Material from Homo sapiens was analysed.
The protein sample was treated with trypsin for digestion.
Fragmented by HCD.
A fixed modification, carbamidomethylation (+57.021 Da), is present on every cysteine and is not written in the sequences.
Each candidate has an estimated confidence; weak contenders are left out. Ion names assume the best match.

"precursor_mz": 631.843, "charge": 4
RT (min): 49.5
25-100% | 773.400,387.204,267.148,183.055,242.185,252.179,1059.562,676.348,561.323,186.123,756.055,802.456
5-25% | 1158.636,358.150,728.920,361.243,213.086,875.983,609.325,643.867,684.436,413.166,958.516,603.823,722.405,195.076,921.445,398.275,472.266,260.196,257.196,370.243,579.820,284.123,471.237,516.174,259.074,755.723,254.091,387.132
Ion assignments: y2 +LK at 260.20 | y3 +T at 361.24 | y5 +AE at 561.32 | y6 +D at 676.35 | y7 +P at 773.40 | y7^2+ at 387.20 | y9 +GK at 958.52 | y10 +T at 1059.56 | y11 +V at 1158.64 | y11^2+ at 579.82 | y12^2+ +K at 643.87 | y14^2+ +GL at 728.92 | y15^2+ +F at 802.46 | y16^2+ +F at 875.98 | b2 +LK at 242.19 | b3 +Q at 370.24 | b7 at 921.45 | b20^3+ at 755.72 | internal GK at 186.12 | internal PD at 213.09 | internal PDA at 284.12 | internal GLKV at 398.28 | internal PDAE at 413.17 | b20^3+ isotope at 756.06
Putative IDs:
1) LKQM(ox)QEFFGLKVTGKPDAETLK (99%)
Elemental formula: C114H186N28O34S
Explained intensity: 67%
Bonds covered: 14 of 21
Protein: Interstitial collagenase (MMP1, P03956)
Taxon: Homo sapiens
Precursor neutral mass: 2523.343 Da
Order not fixed by the main ion series: L1-K2, M4-E6, G9-L10, G14-K15, A18-E19, L21-K22